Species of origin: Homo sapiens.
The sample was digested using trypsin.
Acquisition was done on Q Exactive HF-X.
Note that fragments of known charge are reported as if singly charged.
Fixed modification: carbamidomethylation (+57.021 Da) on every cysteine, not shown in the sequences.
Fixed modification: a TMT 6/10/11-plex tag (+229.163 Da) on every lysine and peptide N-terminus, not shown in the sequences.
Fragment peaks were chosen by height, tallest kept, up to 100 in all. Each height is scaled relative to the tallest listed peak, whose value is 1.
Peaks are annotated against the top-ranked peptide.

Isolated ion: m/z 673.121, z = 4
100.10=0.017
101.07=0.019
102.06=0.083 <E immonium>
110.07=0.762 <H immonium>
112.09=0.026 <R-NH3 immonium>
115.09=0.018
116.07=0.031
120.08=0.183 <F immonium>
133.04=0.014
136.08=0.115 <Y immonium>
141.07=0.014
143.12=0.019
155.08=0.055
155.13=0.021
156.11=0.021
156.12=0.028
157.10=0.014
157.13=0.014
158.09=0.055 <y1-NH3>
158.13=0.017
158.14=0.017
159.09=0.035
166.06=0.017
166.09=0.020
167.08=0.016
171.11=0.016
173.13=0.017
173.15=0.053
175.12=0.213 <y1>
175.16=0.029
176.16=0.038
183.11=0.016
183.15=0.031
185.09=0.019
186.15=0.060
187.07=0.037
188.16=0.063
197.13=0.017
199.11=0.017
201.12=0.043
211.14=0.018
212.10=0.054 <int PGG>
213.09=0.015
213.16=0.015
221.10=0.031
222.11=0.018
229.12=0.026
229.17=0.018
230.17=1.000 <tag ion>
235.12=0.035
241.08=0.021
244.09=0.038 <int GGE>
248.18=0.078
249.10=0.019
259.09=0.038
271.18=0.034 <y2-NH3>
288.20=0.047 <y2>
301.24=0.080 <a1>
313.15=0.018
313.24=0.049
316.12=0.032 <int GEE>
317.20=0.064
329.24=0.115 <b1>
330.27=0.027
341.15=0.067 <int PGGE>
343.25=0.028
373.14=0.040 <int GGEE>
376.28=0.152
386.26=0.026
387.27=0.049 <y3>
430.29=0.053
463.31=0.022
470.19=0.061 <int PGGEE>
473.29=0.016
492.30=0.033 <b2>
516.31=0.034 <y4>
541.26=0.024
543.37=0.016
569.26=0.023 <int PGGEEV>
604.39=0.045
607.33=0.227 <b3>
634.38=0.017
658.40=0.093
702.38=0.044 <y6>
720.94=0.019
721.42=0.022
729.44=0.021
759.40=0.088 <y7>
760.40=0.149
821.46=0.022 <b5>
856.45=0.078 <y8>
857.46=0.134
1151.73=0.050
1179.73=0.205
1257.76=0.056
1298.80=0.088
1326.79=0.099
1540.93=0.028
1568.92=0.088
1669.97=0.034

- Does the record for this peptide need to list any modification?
  None.

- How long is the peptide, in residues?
  The peptide has 19 residues.

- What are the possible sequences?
    VYDLTKFLEEHPGGEEVLR, 99%

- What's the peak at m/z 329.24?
  The peak at m/z 329.24 comes from b1, that is, the first residue (V), charge 1+.

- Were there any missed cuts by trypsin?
  No cut occurred after K6, so the count is 1.

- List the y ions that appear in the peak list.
  y1, y2, y3, y4, y6, y7 and y8.

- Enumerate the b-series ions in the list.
  b1, b2, b3 and b5.